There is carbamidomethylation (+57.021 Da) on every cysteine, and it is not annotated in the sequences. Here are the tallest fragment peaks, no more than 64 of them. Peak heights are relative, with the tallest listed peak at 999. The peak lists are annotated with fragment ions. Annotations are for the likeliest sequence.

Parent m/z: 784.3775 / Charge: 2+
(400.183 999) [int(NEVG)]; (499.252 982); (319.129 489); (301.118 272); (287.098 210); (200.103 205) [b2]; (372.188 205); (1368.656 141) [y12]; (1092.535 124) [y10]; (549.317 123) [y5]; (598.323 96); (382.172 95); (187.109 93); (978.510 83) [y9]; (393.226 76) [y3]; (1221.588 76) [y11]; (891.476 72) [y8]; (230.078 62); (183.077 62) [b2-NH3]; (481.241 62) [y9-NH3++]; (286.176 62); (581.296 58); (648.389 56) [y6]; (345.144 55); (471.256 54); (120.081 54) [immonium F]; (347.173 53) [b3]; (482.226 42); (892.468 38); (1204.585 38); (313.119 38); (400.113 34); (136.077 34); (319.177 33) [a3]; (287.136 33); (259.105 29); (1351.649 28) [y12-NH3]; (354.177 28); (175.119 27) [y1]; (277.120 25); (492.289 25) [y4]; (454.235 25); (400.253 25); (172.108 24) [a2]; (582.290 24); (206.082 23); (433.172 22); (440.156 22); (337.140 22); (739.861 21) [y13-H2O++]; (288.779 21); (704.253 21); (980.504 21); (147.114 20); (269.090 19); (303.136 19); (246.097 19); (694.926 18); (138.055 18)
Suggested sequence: AQFENSNEVGVFAR 99%
PTMs: none
Chemical formula: C68H102N20O23
Error: -1.4 ppm
Share of listed intensity explained: 41%
Bond coverage: 10 of 13
Source protein: Eukaryotic translation initiation factor 6 (tif6, Q2UTN7)
Taxon: Aspergillus oryzae
Measured neutral mass: 1566.740 Da
Order not fixed by the main ion series: A1-Q2, N7-E8, F12-A13

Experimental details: Species listed for the study: Lathyrus oleraceus and Aspergillus oryzae RIB40. Sample conditions: material: aqueous extract of colonized pea; time: 7 days; medium: whole yellow pea (solid-state fermentation). enzyme=trypsin. Note that the instrument was Orbitrap Exploris 480.